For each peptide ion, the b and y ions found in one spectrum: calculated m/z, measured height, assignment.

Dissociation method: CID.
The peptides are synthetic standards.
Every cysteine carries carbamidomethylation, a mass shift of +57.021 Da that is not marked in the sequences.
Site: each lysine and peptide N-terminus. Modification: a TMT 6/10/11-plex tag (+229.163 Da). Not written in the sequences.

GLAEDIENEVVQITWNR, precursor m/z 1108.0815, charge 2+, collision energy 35
400.276;14 <b2> / 471.313;18 <b3> / 475.241;4 <y3> / 572.809;3 <y9 2+> /
576.289;18 <y4> / 600.355;19 <b4> / 689.373;14 <y5> / 715.382;100 <b5> /
817.432;27 <y6> / 828.466;20 <b6> / 916.500;27 <y7> / 957.509;39 <b7> /
1015.568;31 <y8> / 1071.552;15 <b8> / 1144.611;11 <y9> / 1200.595;40 <b9> /
1258.654;34 <y10> / 1299.663;40 <b10> / 1387.696;31 <y11> / 1398.731;34 <b11> /
1500.781;97 <y12> / 1526.790;19 <b12> / 1615.807;28 <y13> / 1639.874;22 <b13> /
1740.922;5 <b14> / 1744.850;15 <y14> / 1815.887;16 <y15> / 1928.971;5 <y16>

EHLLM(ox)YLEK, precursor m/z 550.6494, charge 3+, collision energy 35
305.182;5 <b3 2+> / 361.724;16 <b4 2+> / 376.276;29 <y1> / 391.237;3 <y4 2+> /
435.241;100 <b5 2+> / 464.754;19 <y5 2+> / 496.272;10 <b2> / 505.318;78 <y2> /
516.773;93 <b6 2+> / 521.296;4 <y6 2+> / 573.315;27 <b7 2+> / 577.838;2 <y7 2+> /
609.356;10 <b3> / 618.402;20 <y3> / 637.836;41 <b8 2+> / 722.440;19 <b4> /
781.466;26 <y4> / 869.475;4 <b5> / 928.501;4 <y5>

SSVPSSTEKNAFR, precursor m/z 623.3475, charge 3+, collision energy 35
175.119;2 <y1> / 317.202;6 <b1> / 322.187;2 <y2> / 393.224;4 <y3> /
404.234;16 <b2> / 432.766;37 <y5 2+> / 497.288;7 <y6 2+> / 503.303;53 <b3> /
507.267;4 <y4> / 547.811;7 <y7 2+> / 591.327;19 <y8 2+> / 600.355;10 <b4> /
634.843;5 <y9 2+> / 681.387;14 <b9 2+> / 683.370;100 <y10 2+> / 687.387;9 <b5> /
732.904;16 <y11 2+> / 738.409;32 <b10 2+> / 774.419;53 <b6> / 776.420;35 <y12 2+> /
847.462;77 <b12 2+> / 864.525;4 <y5> / 993.568;1 <y6> / 1004.510;10 <b8> /
1181.648;1 <y8> / 1365.732;6 <y10>

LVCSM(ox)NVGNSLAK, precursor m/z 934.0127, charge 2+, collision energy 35
343.254;24 <b1> / 376.276;34 <y1> / 442.323;36 <b2> / 447.313;32 <y2> /
560.397;16 <y3> / 602.353;21 <b3> / 647.429;21 <y4> / 689.385;15 <b4> /
761.472;14 <y5> / 762.889;5 <y12 2+> / 818.493;100 <y6> / 836.421;7 <b5> /
917.562;26 <y7> / 950.464;13 <b6> / 1031.605;27 <y8> / 1049.532;35 <b7> /
1106.554;6 <b8> / 1178.640;8 <y9> / 1220.596;11 <b9> / 1265.672;19 <y10> /
1307.629;6 <b10> / 1420.713;9 <b11> / 1425.703;30 <y11> / 1491.750;26 <b12> /
1524.771;15 <y12>

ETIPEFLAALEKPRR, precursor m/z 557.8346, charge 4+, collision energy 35
175.119;5 <y1> / 262.515;4 <y4 3+> / 343.224;1 <y6 3+> / 359.213;2 <b1> /
366.903;2 <y7 3+> / 390.582;8 <y8 3+> / 393.269;17 <y4 2+> / 428.273;24 <y3> /
457.790;11 <y5 2+> / 460.260;20 <b2> / 477.300;46 <y10 3+> / 514.332;19 <y6 2+> /
520.314;2 <y11 3+> / 549.851;26 <y7 2+> / 552.665;1 <y12 3+> / 573.345;46 <b3> /
585.369;100 <y8 2+> / 641.911;50 <y9 2+> / 685.407;17 <b14 3+> / 715.446;46 <y10 2+> /
779.967;16 <y11 2+> / 785.531;1 <y4> / 799.440;42 <b5> / 828.493;29 <y12 2+> /
901.029;2 <b12 2+> / 935.559;2 <y14 2+> / 946.508;22 <b6> / 949.556;1 <b13 2+> /
1059.592;1 <b7>

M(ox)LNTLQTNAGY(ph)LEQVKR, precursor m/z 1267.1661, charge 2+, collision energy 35
377.206;13 <b1> / 490.290;12 <b2> / 532.377;54 <y2> / 604.333;21 <b3> /
631.445;29 <y3> / 651.344;3 <y8 2+> / 705.380;24 <b4> / 743.884;8 <y10 2+> /
759.504;100 <y4> / 794.408;5 <y11 2+> / 818.464;57 <b5> / 858.438;12 <y12 2+> /
888.546;36 <y5> / 914.980;9 <y13 2+> / 946.523;83 <b6> / 965.503;22 <y14 2+> /
1001.630;51 <y6> / 1022.525;15 <y15 2+> / 1047.571;40 <b7> / 1161.614;77 <b8> /
1180.110;99 <b16 2+> / 1232.651;78 <b9> / 1244.660;62 <y7> / 1289.672;6 <b10> /
1301.682;34 <y8> / 1372.719;40 <y9> / 1486.762;44 <y10> / 1532.702;18 <b11> /
1587.809;60 <y11> / 1645.786;9 <b12> / 1715.868;10 <y12> / 1774.828;32 <b13> /
1828.952;21 <y13> / 1902.887;15 <b14> / 1930.000;9 <y14>

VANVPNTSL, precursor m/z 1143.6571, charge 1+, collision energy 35
329.239;3 <b1> / 400.276;9 <b2> / 514.319;56 <b3> / 531.277;9 <y5> /
613.387;100 <b4> / 630.346;2 <y6> / 710.440;1 <b5> / 815.426;3 <y8> /
824.483;9 <b6> / 925.530;17 <b7> / 1012.562;18 <b8>

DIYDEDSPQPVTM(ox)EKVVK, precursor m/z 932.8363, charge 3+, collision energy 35
345.197;15 <b1> / 376.276;31 <y1> / 458.281;54 <b2> / 466.339;15 <y4 2+> /
475.344;8 <y2> / 574.413;15 <y3> / 621.345;15 <b3> / 654.902;8 <y7 2+> /
736.371;69 <b4> / 752.962;46 <y9 2+> / 865.414;54 <b5> / 909.034;69 <y12 2+> /
966.547;8 <y13 2+> / 980.441;100 <b6> / 1031.069;15 <y14 2+> / 1060.713;8 <y5> /
1067.473;31 <b7> / 1112.048;15 <b15 2+> / 1211.117;15 <b17 2+> / 1226.656;15 <y17 2+> /
1292.584;31 <b9> / 1407.865;23 <y8> / 1488.706;8 <b11>

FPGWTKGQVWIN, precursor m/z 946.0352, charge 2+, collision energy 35
377.239;18 <b1> / 531.313;1 <b3> / 588.352;6 <b6 2+> / 616.863;2 <b7 2+> /
680.882;25 <y9 2+> / 716.373;12 <y6> / 717.392;5 <b4> / 730.427;60 <b9 2+> /
757.919;12 <y11 2+> / 818.440;3 <b5> / 823.466;93 <b10 2+> / 880.008;100 <b11 2+> /
1073.630;2 <y7> / 1174.678;4 <y8> / 1175.698;5 <b6> / 1360.757;3 <y9> /
1459.846;3 <b9> / 1514.832;18 <y11> / 1645.926;1 <b10>

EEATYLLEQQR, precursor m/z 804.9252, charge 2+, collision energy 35
303.178;4 <y2> / 337.185;2 <y5 2+> / 359.213;33 <b1> / 431.236;48 <y3> /
475.259;3 <y7 2+> / 488.255;68 <b2> / 525.783;2 <y8 2+> / 559.292;34 <b3> /
560.279;24 <y4> / 561.301;7 <y9 2+> / 660.340;39 <b4> / 673.363;31 <y5> /
786.447;36 <y6> / 823.404;61 <b5> / 936.488;100 <b6> / 949.510;40 <y7> /
1049.572;66 <b7> / 1050.558;67 <y8> / 1121.595;71 <y9> / 1178.614;72 <b8> /
1250.638;44 <y10> / 1306.673;15 <b9> / 1434.731;18 <b10>

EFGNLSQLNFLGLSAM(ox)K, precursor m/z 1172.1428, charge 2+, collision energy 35
359.213;16 <b1> / 376.276;26 <y1> / 506.281;21 <b2> / 523.311;5 <y2> /
563.303;11 <b3> / 594.348;11 <y3> / 677.346;53 <b4> / 681.380;47 <y4> /
790.430;58 <b5> / 794.464;16 <y5> / 833.974;5 <y13 2+> / 851.486;95 <y6> /
877.462;37 <b6> / 964.570;47 <y7> / 1005.520;68 <b7> / 1111.638;37 <y8> /
1118.604;100 <b8> / 1225.681;47 <y9> / 1232.647;58 <b9> / 1338.765;32 <y10> /
1379.716;68 <b10> / 1466.824;11 <y11> / 1492.800;74 <b11> / 1549.821;26 <b12> /
1553.856;37 <y12> / 1662.905;47 <b13> / 1666.940;11 <y13> / 1749.937;11 <b14> /
1820.974;16 <b15> / 1838.004;5 <y15> / 1968.010;5 <b16> / 1985.073;11 <y16>

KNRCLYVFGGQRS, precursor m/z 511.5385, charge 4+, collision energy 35
262.151;1 <y2> / 286.529;3 <b3 3+> / 326.164;7 <y6 2+> / 339.872;9 <b4 3+> /
351.239;1 <b2 2+> / 377.567;16 <b5 3+> / 390.210;3 <y3> / 429.290;6 <b3 2+> /
431.922;99 <b6 3+> / 447.231;17 <y4> / 448.228;5 <y11 3+> / 457.230;4 <y8 2+> /
464.944;100 <b7 3+> / 504.252;43 <y5> / 513.772;2 <y9 2+> / 532.974;24 <b9 3+> /
551.982;14 <b10 3+> / 565.847;11 <b5 2+> / 593.787;1 <y10 2+> / 594.668;11 <b11 3+> /
647.379;92 <b6 2+> / 651.321;61 <y6> / 696.913;69 <b7 2+> / 750.389;11 <y7> /
770.447;7 <b8 2+> / 798.958;1 <b9 2+> / 827.469;2 <b10 2+> / 913.453;2 <y8>

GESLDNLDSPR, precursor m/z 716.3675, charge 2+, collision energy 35
272.172;4 <y2> / 287.192;3 <b1> / 359.204;54 <y3> / 416.234;9 <b2> /
474.231;5 <y4> / 503.266;6 <b3> / 573.275;1 <y10 2+> / 587.315;6 <y5> /
616.350;9 <b4> / 701.358;81 <y6> / 731.377;59 <b5> / 816.385;6 <y7> /
845.420;9 <b6> / 929.469;4 <y8> / 958.504;10 <b7> / 1016.501;10 <y9> /
1073.531;100 <b8> / 1145.543;3 <y10> / 1160.563;13 <b9> / 1257.616;6 <b10>

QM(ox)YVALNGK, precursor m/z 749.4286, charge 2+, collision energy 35
358.229;33 <b1> / 433.297;33 <y2> / 547.340;67 <y3> / 660.424;67 <y4> /
731.461;100 <y5> / 767.396;33 <b4> / 830.530;33 <y6> / 993.593;33 <y7>